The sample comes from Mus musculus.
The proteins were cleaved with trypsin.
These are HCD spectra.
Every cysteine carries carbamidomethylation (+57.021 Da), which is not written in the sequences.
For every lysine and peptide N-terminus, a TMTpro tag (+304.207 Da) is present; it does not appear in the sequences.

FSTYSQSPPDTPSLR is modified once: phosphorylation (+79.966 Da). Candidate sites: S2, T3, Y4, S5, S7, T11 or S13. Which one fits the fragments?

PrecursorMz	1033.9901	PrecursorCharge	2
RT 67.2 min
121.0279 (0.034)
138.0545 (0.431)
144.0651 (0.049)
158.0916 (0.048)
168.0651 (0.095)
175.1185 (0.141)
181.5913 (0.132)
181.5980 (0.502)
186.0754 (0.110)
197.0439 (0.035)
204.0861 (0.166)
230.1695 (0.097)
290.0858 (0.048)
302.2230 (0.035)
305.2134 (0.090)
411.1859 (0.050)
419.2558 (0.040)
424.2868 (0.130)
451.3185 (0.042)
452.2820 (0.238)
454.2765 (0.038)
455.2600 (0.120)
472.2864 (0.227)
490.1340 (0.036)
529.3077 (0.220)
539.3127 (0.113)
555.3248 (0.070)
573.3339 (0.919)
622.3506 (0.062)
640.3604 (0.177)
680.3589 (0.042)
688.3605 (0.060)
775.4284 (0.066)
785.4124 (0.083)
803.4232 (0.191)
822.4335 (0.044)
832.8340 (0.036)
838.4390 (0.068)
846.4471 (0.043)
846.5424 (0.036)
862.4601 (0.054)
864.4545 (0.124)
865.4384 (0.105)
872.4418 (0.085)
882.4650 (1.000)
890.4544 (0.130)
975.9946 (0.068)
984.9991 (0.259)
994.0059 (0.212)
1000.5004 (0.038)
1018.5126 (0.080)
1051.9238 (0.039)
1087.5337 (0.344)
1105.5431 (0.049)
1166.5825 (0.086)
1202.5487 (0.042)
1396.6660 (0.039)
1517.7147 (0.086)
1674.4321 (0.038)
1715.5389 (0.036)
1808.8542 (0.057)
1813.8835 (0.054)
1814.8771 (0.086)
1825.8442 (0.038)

S7 bears the modification, and the peptide is FSTYSQS(ph)PPDTPSLR. S7 accounts for b5 at 890.4544 and b6 at 1018.5126, which S5 cannot do. Putting the modification on S7 matches b4 at 803.4232, b5 at 890.4544 and b6 at 1018.5126; putting it on Y4 does not. When tested against b3 at 640.3604, b4 at 803.4232 and b5 at 890.4544, the placement at S7 holds and the placement at T3 does not.

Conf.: 99%
Fragment matches:
- y1-NH3, 158.0916
- y1, 175.1185
- tag ion, 305.2134
- internal-PPDT, 411.1859
- a1, 424.2868
- b1, 452.2820
- y4-H2O, 454.2765
- y4-NH3, 455.2600
- y4, 472.2864
- b2, 539.3127
- y5-H2O, 555.3248
- y5, 573.3339
- b3-H2O, 622.3506
- b3, 640.3604
- y6, 688.3605
- a4, 775.4284
- y7, 785.4124
- b4, 803.4232
- a5, 862.4601
- y8-H2O, 864.4545
- y8-NH3, 865.4384
- b5-H2O, 872.4418
- y8, 882.4650
- b5, 890.4544
- precursor-H3PO4++, 984.9991
- b6-H2O, 1000.5004
- b6, 1018.5126
- b7-H3PO4, 1087.5337
- y11-H3PO4, 1166.5825
- b10-H3PO4, 1396.6660
- y14-H3PO4, 1517.7147